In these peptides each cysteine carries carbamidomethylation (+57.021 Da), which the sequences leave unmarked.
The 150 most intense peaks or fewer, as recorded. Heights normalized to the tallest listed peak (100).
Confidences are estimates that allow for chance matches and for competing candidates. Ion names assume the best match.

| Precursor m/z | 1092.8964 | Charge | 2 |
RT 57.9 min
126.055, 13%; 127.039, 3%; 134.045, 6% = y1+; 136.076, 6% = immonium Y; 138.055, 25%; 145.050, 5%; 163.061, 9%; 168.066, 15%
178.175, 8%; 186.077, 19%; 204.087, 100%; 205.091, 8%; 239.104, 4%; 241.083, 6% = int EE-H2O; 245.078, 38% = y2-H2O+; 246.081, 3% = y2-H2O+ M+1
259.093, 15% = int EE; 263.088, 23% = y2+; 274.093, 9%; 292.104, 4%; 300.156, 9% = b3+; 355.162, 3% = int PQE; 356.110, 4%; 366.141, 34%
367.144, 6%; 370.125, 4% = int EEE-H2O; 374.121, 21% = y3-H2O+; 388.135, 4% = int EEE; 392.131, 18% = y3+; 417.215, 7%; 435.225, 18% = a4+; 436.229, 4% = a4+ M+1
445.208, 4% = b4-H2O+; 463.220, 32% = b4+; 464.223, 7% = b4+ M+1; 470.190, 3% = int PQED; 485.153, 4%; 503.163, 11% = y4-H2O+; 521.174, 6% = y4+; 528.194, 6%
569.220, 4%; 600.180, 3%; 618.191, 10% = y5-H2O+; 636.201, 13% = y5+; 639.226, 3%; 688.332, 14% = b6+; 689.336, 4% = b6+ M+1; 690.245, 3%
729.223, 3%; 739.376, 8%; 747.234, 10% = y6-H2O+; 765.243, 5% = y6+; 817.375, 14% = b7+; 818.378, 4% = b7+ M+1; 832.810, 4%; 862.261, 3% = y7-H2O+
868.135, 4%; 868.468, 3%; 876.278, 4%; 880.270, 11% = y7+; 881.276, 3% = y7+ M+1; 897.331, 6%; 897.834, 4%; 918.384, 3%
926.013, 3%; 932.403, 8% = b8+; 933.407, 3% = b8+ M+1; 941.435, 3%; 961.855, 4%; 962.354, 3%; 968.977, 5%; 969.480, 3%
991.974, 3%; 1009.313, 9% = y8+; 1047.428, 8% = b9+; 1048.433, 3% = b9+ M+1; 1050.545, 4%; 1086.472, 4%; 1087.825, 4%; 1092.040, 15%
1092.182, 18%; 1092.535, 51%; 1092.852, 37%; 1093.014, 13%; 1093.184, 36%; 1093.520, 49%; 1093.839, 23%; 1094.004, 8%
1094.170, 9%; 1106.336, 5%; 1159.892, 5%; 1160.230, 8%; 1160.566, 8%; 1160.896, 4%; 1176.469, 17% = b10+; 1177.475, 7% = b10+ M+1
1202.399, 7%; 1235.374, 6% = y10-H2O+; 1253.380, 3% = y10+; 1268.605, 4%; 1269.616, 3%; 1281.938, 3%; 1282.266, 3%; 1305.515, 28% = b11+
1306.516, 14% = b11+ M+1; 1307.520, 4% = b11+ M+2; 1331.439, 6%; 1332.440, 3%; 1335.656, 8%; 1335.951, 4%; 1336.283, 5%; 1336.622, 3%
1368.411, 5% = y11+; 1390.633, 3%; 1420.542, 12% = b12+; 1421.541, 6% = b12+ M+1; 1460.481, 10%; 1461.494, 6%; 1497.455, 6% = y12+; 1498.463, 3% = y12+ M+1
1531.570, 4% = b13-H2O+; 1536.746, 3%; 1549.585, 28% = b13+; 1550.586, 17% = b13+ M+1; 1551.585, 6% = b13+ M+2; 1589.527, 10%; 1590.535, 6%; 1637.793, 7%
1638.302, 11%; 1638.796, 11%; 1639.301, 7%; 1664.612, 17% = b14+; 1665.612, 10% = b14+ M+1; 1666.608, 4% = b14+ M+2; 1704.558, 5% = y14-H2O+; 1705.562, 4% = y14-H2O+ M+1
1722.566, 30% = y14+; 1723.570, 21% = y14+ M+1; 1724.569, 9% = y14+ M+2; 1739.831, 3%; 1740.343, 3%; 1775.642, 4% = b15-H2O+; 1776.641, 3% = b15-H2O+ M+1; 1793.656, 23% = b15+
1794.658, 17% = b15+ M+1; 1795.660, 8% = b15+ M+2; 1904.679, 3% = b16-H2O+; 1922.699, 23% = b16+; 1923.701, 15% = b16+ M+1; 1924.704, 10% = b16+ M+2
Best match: ELGYPQEDDEEDEDEEED
Estimated probability: 0.98
Modifications: none
Formula: C87H121N19O47
Intensity explained: 48%
From protein: Protein phosphatase 1 regulatory subunit 1B (Ppp1r1b, Q60829)
Organism: Mus musculus
Residues whose order the peaks leave open: E1-G3, P5-Q6

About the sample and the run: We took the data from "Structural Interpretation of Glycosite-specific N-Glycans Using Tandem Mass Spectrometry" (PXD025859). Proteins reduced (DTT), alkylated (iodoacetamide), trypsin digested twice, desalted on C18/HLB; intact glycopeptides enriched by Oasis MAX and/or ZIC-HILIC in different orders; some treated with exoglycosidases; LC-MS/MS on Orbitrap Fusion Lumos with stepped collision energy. Conditions of this sample: organism: Mus musculus; material: brain; treatment: untreated; extract: MAX glycopeptide enrichment. The proteins were cleaved with trypsin. Measured on Orbitrap Fusion Lumos (HCD).